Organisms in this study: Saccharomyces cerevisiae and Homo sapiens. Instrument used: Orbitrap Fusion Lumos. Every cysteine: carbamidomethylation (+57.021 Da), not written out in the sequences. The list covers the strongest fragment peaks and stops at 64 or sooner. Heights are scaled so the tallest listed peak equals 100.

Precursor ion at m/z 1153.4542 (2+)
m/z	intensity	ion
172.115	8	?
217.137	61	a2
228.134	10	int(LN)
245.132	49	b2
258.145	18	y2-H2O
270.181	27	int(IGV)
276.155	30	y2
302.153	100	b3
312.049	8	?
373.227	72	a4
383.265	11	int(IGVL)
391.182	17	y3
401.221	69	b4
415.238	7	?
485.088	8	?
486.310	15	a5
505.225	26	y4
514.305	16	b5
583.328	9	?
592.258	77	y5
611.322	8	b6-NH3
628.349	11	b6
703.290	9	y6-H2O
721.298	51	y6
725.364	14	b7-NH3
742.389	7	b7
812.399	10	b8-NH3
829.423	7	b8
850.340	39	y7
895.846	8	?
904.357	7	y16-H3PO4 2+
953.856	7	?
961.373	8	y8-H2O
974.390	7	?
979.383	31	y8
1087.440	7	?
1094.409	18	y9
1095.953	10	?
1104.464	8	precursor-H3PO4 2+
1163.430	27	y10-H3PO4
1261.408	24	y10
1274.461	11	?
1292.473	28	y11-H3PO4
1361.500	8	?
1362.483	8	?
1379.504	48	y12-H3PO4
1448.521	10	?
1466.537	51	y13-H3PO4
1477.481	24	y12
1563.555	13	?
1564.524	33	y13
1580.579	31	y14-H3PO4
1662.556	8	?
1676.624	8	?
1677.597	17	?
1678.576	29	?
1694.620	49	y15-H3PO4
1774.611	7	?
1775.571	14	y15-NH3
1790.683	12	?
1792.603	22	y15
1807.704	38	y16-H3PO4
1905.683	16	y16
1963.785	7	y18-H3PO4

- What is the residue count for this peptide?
  A total of 20 residues.

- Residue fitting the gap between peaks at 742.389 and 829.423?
  gap=87.034; residue=serine (S); residue mass=87.032

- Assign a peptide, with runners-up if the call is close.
  MIGVLNNSSES(+79.97)DEEESNDEK
Assignment confidence: 98%